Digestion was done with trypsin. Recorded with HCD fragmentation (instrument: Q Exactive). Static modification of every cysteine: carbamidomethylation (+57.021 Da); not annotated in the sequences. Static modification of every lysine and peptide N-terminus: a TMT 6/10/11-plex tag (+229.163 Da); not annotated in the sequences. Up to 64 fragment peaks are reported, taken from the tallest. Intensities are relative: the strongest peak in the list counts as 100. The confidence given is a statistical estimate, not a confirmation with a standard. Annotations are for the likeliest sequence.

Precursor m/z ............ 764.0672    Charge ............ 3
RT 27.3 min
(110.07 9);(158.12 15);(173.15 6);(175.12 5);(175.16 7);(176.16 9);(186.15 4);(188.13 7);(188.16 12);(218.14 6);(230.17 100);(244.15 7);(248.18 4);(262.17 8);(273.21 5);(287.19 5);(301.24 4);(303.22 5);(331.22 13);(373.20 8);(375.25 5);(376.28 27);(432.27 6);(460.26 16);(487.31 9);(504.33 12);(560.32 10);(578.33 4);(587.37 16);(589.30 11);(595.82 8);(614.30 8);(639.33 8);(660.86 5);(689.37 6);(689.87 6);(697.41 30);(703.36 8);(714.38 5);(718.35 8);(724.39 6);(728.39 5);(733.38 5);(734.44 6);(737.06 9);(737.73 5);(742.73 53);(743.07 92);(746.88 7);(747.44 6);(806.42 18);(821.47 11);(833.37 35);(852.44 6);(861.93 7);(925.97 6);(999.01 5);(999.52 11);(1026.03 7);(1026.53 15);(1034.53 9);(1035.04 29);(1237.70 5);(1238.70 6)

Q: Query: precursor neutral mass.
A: (m/z − 1.00728) × 3 = 2289.180 Da.

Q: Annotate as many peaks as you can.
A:
376.28 → y1+
504.33 → y2+
331.22 → b1+
460.26 → b2+
589.30 → b3+
718.35 → b4+
833.37 → b5+
595.82 → b6++
639.33 → b7++
703.36 → b8++
746.88 → b9++
487.31 → y2-NH3+
244.15 → y2-NH3++
587.37 → y3-CH4SO+
734.44 → y4-CH4SO+
821.47 → y5-CH4SO+
303.22 → a1+
432.27 → a2+
742.73 → prec-CH4SO+++
689.37 → internal EDKS
230.17 → whole tag
743.07 → prec-CH4SO+++ isotope

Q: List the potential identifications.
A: {"TEEEDKSQSFM[+15.9949]QK": 0.99}